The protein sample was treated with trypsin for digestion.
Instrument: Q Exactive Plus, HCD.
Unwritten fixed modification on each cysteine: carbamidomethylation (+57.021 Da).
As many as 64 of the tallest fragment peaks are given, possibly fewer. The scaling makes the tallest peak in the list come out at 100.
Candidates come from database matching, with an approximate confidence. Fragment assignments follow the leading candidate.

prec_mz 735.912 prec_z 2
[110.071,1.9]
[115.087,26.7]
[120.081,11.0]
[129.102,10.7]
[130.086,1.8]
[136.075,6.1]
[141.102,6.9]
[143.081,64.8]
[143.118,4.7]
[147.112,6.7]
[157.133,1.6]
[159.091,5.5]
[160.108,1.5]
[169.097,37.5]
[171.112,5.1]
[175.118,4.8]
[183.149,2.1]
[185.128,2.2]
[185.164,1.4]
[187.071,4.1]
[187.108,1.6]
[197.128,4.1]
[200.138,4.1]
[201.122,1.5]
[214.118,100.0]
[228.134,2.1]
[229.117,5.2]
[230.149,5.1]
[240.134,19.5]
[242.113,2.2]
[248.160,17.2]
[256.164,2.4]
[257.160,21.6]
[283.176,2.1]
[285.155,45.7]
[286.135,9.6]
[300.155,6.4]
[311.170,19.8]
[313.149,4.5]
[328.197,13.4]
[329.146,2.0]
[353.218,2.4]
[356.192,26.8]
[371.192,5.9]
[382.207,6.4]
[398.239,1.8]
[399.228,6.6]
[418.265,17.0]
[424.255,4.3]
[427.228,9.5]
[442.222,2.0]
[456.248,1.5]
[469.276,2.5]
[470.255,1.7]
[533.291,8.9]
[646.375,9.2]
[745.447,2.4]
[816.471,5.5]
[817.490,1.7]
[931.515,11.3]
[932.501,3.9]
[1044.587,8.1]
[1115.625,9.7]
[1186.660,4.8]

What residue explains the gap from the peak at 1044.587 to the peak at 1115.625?
Delta = 71.038; match: alanine (A) (residue mass 71.037).

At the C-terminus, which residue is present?
K, that is, lysine.

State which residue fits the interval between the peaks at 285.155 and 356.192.
Measured gap 71.037 versus residue mass 71.037: a match to alanine (A).

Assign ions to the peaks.
115.087 -> a2, 129.102 -> y1-H2O, 130.086 -> y1-NH3, 143.081 -> b2, 143.118 -> internal AV-CO, 147.112 -> y1, 157.133 -> internal AI-CO, 171.112 -> internal AV, 185.128 -> internal AI, 187.071 -> internal DA, 201.122 -> internal ID-CO, 214.118 -> b3, 229.117 -> internal ID, 230.149 -> y2-H2O, 248.160 -> y2, 256.164 -> internal AAI, 257.160 -> a4, 285.155 -> b4, 300.155 -> internal AID, 328.197 -> a5, 356.192 -> b5, 371.192 -> internal AAID, 418.265 -> y4, 427.228 -> b6, 533.291 -> y5, 646.375 -> y6, 745.447 -> y7, 931.515 -> y9, 1044.587 -> y10, 1115.625 -> y11, 1186.660 -> y12

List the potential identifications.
{"AAAAAAIDAVIDGITK": 0.99}

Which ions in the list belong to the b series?
b2, b3, b4, b5 and b6.

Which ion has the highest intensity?
It is b3 at m/z 214.118: the first 3 residues (AAA), charge 1+.